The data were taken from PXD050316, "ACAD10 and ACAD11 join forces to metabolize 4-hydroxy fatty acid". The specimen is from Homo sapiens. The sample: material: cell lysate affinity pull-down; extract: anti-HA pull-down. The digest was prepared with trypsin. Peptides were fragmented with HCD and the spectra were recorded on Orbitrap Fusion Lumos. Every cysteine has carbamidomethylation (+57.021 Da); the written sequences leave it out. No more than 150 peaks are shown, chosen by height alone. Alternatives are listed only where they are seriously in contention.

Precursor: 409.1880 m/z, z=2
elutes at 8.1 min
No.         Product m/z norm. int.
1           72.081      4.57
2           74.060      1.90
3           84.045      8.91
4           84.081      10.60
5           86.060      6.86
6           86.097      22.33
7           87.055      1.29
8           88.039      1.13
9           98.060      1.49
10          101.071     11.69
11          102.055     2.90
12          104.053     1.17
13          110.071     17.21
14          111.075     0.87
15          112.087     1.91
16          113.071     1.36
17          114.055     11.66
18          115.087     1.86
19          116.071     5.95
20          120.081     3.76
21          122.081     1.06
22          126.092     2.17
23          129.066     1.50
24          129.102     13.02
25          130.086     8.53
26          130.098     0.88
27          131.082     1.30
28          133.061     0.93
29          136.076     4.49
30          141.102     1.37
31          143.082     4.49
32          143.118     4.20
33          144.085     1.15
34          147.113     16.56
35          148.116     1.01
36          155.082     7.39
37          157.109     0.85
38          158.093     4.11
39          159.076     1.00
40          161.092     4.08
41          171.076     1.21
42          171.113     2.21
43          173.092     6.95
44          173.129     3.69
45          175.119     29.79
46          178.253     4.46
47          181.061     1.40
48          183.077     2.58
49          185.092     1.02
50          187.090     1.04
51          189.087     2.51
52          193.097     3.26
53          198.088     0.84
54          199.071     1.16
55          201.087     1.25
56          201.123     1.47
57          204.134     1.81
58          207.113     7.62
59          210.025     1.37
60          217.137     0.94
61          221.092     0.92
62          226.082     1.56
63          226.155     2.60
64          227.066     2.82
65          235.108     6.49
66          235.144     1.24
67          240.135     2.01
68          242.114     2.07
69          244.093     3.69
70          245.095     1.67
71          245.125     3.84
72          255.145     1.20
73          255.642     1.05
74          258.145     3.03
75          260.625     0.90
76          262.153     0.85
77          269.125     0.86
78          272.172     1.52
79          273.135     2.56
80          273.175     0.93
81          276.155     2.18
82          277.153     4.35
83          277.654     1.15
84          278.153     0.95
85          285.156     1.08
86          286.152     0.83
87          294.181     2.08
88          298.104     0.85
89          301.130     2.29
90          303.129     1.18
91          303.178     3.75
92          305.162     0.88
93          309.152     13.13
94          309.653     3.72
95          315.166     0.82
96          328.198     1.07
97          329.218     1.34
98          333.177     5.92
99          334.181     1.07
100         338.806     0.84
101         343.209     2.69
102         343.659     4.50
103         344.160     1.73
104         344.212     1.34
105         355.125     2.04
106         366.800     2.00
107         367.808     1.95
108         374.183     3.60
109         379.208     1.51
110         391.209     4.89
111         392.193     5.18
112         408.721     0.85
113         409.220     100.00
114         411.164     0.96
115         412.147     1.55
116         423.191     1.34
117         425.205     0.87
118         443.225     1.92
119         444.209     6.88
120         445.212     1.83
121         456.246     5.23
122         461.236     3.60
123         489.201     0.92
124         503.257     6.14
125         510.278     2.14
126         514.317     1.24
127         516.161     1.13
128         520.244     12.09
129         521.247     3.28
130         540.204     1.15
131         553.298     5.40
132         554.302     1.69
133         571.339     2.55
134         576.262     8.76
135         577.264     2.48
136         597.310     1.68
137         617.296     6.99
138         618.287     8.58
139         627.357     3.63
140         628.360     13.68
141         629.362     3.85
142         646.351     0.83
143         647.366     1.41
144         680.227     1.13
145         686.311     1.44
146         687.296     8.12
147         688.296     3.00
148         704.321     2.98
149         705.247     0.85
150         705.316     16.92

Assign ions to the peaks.
147.11 -> y1, 129.10 -> y1-H2O, 101.07 -> imm(Q), 114.06 -> b1, 84.08 -> imm(K-NH3), 84.05 -> imm(E-H2O), 576.26 -> y5, 130.09 -> y1-NH3, 687.30 -> y6-NH3, 444.21 -> y4-NH3, 86.06 -> a1, 333.18 -> y3, 343.66 -> y6-H2O++, 461.24 -> y4, 258.15 -> y2-H2O, 688.30 -> y6-NH3 M+1, 704.32 -> y6, 102.06 -> imm(E), 577.26 -> y5 M+1, 276.16 -> y2, 242.11 -> b2, 443.23 -> y4-H2O, 445.21 -> y4-NH3 M+1, 344.16 -> y6-H2O++ M+1, 686.31 -> y6-H2O, 88.04 -> imm(D), 334.18 -> y3 M+1, 148.12 -> y1 M+1, 315.17 -> y3-H2O

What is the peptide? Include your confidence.
[Acetyl]-AQDQGEK (0.99)

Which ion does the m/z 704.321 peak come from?
The annotation at m/z 704.321 is y6, which stands for the last 6 residues (QDQGEK), charge 1+.